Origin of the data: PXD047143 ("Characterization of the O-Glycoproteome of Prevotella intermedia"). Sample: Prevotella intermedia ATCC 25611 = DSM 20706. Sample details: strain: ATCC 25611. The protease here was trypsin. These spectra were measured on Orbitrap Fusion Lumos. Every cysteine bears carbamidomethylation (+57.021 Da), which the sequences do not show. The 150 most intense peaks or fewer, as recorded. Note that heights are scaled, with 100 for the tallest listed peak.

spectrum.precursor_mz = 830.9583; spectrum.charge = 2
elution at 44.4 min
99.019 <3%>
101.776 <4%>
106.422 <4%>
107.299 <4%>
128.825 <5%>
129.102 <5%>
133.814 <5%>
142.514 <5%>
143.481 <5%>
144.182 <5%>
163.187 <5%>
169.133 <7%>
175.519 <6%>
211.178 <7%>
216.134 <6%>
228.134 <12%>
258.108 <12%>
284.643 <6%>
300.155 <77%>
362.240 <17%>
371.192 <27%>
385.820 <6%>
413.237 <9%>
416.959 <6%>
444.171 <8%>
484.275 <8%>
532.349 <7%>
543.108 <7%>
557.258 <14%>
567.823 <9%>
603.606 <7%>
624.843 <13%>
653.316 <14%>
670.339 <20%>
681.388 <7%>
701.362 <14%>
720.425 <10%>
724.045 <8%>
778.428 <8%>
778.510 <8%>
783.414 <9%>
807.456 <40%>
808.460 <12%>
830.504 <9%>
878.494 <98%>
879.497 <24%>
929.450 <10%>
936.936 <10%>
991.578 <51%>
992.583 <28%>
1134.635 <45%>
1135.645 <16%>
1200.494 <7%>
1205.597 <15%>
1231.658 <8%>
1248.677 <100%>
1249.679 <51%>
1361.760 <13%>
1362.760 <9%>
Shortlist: {"ADIINE[Methyl]IASSTGISKK": "90%"}
Modified residues: methylation on E6
Molecular formula: C71H125N19O26
Mass error: -1.4 ppm
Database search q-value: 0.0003
Residues the ladder does not order: A1-I3, S10-T11, G12-I13, S14-K16
Marked peaks:
362.240	y3
532.349	y5
720.425	y7
807.456	y8
878.494	y9
991.578	y10
1134.635	y11
567.823	y11^2
1248.677	y12
624.843	y12^2
1361.760	y13
681.388	y13^2
300.155	b3
413.237	b4
670.339	b6
129.102	y1-18
1231.658	y12-17
653.316	b6-17
216.134	internal SK
228.134	internal IN
258.108	internal NE[Methyl]
371.192	internal INE[Methyl]
484.275	internal IINE[Methyl]
808.460	y8 iso1
879.497	y9 iso1
992.583	y10 iso1
1135.645	y11 iso1
1249.679	y12 iso1
1362.760	y13 iso1